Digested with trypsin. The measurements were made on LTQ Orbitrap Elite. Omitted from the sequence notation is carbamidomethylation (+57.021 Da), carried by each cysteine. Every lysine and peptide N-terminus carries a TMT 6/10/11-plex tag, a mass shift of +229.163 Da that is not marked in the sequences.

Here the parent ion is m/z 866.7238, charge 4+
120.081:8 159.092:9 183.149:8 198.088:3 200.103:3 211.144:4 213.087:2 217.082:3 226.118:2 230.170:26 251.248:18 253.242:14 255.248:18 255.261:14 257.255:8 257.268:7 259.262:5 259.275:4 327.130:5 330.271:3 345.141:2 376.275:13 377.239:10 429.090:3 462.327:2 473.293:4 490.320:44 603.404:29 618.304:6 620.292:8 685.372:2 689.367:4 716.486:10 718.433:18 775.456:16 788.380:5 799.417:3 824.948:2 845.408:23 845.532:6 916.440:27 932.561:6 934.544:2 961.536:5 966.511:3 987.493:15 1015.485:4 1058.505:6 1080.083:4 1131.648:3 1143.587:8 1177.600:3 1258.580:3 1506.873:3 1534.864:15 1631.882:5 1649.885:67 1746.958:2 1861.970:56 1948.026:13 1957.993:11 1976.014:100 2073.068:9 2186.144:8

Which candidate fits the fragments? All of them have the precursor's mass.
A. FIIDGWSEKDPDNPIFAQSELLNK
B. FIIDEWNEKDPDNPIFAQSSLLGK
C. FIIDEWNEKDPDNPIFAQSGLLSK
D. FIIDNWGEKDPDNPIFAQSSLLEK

A. For the b and y ions, the match counts are 19 for A, 5 for B, 5 for C and 5 for D.

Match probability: 0.99
Ion assignments:
m/z 120.081: F immonium
m/z 159.092: W immonium
m/z 183.149: internal-PI-CO
m/z 200.103: internal-AQ
m/z 211.144: internal-PI
m/z 213.087: internal-DP
m/z 217.082: internal-SE
m/z 230.170: tag ion
m/z 327.130: internal-PDN
m/z 345.141: internal-QSE
m/z 376.275: y1
m/z 377.239: b1
m/z 462.327: a2
m/z 473.293: y2-NH3
m/z 490.320: b2
m/z 603.404: b3
m/z 685.372: internal-KDPD
m/z 689.367: internal-SEKD
m/z 716.486: y4
m/z 718.433: b4
m/z 775.456: b5
m/z 845.532: y5
m/z 932.561: y6
m/z 961.536: b6
m/z 1131.648: y8
m/z 1177.600: b8
m/z 1506.873: a9
m/z 1534.864: b9
m/z 1631.882: b10-H2O
m/z 1649.885: b10
m/z 1746.958: b11
m/z 1861.970: b12
m/z 1948.026: a13
m/z 1957.993: b13-H2O
m/z 1976.014: b13
m/z 2073.068: b14
m/z 2186.144: b15